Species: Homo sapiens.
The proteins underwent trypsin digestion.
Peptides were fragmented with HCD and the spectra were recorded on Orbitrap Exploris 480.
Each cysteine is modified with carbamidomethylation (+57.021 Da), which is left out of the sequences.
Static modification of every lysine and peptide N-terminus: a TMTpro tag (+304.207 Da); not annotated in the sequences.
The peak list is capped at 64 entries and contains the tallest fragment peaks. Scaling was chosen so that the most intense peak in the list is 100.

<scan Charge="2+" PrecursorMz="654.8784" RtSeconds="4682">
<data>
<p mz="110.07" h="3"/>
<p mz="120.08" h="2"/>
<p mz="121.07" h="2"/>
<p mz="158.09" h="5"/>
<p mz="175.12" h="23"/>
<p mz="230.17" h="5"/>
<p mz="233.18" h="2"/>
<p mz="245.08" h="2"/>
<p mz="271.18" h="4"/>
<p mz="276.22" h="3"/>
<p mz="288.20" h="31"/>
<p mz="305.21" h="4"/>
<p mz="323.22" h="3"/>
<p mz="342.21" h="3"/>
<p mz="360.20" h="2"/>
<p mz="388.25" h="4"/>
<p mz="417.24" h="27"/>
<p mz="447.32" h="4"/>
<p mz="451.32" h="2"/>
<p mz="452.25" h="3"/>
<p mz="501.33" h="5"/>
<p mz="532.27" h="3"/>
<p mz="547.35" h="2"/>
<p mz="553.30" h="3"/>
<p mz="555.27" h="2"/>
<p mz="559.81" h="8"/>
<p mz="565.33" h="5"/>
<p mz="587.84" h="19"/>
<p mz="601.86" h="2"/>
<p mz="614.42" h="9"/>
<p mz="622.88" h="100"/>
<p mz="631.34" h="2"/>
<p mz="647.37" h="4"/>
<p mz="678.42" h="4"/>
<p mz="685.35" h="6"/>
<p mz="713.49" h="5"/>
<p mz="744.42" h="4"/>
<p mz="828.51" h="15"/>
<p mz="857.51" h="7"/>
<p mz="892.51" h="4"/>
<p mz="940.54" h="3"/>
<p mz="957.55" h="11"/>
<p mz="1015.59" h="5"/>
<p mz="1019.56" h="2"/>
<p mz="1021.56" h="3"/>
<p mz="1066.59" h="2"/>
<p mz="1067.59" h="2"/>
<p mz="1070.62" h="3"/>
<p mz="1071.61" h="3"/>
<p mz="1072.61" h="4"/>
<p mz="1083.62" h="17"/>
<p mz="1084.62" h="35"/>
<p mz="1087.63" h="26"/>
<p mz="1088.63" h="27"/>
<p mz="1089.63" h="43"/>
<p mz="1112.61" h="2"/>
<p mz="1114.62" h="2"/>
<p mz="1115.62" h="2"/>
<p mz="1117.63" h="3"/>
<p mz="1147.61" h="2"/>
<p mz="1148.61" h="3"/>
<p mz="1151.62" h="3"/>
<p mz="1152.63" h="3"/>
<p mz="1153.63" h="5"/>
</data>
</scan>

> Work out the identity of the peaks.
[(622.88, "prec-CH4SO²⁺"), (288.20, "y2"), (417.24, "y3"), (175.12, "y1"), (828.51, "b5-CH4SO"), (957.55, "b6-CH4SO"), (614.42, "b3-CH4SO"), (857.51, "y7"), (501.33, "b2-CH4SO"), (565.33, "b2"), (713.49, "b4-CH4SO"), (158.09, "y1-NH3"), (271.18, "y2-NH3"), (678.42, "b3"), (892.51, "b5"), (744.42, "y6"), (305.21, "tag ion"), (452.25, "b1"), (1021.56, "b6"), (532.27, "y4"), (631.34, "y5")]

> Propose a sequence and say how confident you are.
M(+15.99)LLVDELR, 99%

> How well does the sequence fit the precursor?
The mass error is -1.6 ppm, as the calculated m/z is 654.8795.

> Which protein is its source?
ADP-ribosylation factor 4 (ARF4, P18085), residues 110 to 117.

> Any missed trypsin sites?
Missed cleavages: none.